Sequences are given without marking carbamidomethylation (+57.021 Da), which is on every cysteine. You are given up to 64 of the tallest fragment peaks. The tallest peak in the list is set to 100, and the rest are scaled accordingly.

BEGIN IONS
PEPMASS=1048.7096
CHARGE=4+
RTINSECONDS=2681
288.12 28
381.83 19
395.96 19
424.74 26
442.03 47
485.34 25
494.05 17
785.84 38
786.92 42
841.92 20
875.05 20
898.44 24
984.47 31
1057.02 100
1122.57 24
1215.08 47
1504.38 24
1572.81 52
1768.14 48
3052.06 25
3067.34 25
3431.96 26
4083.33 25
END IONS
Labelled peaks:
485.34: y4
1572.81: y15
786.92: y15²⁺
1057.02: y20²⁺
288.12: b3
Peptide: SEATADGDDEEQASQTEGEEPEADQPTTSAAQSQSEPIKK, 60%
Measured neutral mass: 4190.809 Da

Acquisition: Source organism: Sparus aurata. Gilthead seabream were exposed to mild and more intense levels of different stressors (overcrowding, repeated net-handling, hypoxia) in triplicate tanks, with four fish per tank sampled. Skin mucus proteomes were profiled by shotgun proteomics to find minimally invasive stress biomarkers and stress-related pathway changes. Recorded for this sample: material: skin mucus; treatment: hypoxia. Proteolysis: trypsin. MS instrument: Q Exactive.